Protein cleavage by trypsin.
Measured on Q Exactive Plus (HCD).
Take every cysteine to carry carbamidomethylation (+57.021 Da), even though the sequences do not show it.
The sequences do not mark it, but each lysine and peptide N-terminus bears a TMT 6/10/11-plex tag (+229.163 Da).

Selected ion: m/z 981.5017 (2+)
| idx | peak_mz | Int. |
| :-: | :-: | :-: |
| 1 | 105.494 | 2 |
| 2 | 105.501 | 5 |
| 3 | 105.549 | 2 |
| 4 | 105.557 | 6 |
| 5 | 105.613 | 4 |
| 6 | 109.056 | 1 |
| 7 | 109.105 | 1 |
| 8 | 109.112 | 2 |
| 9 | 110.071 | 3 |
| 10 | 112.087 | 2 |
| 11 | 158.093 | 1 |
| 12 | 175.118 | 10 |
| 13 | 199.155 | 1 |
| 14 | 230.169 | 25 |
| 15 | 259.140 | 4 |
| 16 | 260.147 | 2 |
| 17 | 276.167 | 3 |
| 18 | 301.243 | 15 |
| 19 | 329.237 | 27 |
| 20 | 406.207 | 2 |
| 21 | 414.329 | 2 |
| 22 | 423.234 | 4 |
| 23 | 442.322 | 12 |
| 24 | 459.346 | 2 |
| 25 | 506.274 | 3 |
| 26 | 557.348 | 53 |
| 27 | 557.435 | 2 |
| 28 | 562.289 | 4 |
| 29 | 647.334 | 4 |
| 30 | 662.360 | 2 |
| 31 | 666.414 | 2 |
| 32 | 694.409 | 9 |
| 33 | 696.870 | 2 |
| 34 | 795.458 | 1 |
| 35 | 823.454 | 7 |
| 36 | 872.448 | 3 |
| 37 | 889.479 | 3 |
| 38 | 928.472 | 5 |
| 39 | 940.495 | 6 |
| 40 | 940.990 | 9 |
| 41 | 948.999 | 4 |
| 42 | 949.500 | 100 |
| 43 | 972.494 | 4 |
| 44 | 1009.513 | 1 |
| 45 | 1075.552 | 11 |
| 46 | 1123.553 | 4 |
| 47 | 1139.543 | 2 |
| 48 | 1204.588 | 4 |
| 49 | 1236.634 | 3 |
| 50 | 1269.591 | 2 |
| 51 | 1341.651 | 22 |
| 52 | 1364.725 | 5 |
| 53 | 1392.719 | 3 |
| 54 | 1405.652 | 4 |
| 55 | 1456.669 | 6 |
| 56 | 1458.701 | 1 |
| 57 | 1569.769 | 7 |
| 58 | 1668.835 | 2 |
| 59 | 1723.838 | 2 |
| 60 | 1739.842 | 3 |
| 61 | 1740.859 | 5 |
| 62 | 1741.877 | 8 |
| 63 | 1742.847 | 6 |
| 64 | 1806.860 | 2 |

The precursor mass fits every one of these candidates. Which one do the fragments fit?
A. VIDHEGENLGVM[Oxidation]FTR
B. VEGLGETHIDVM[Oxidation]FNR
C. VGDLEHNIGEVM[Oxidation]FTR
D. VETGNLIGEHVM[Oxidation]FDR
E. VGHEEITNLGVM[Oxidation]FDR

A. Match counts for b and y ions: 17 for A, 2 for B, 7 for C, 2 for D and 2 for E.

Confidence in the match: very high
Labelled peaks: 175.118: y1, 276.167: y2, 423.234: y3, 1139.543: y10, 1405.652: y12, 329.237: b1, 442.322: b2, 557.348: b3, 694.409: b4, 823.454: b5, 1009.513: b7, 1123.553: b8, 562.289: b8++, 1236.634: b9, 647.334: b10++, 1392.719: b11, 696.870: b11++, 158.093: y1-NH3, 259.140: y2-NH3, 406.207: y3-NH3, 506.274: y4-CH4SO, 662.360: y6-CH4SO, 1075.552: y10-CH4SO, 1204.588: y11-CH4SO, 1341.651: y12-CH4SO, 1569.769: y14-CH4SO, 1668.835: b13-H2O, 301.243: a1, 414.329: a2, 666.414: a4, 795.458: a5, 949.500: precursor-CH4SO++, 972.494: precursor-H2O++, 110.071: H immonium, 112.087: R-NH3 immonium, 230.169: tag ion